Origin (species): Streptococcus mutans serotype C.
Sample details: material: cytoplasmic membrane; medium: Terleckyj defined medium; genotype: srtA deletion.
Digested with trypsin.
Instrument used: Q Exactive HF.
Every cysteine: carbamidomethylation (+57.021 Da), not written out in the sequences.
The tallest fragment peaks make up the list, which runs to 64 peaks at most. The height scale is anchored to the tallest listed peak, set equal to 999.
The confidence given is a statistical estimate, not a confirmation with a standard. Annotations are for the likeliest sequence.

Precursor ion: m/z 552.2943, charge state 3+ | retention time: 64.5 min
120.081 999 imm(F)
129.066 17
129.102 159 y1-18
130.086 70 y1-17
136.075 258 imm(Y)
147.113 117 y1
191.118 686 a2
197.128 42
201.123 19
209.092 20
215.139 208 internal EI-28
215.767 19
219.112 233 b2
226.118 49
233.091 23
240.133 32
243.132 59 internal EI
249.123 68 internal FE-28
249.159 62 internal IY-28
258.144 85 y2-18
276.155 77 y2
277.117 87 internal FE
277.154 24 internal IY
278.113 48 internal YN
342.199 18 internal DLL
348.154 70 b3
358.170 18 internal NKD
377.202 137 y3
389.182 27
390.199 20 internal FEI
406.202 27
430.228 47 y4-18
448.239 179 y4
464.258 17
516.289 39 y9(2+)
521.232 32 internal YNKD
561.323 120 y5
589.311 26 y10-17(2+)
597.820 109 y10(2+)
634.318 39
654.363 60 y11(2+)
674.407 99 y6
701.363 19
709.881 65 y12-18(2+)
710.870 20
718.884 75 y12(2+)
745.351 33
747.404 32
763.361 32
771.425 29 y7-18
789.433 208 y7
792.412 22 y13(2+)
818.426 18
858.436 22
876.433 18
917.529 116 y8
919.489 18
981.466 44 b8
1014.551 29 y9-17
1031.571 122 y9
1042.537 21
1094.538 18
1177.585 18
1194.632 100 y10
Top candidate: AFEIYNKDLLATEK
Conf.: confident, 99%
Chemical formula: C76H119N17O24; Bonds covered: 13 of 13; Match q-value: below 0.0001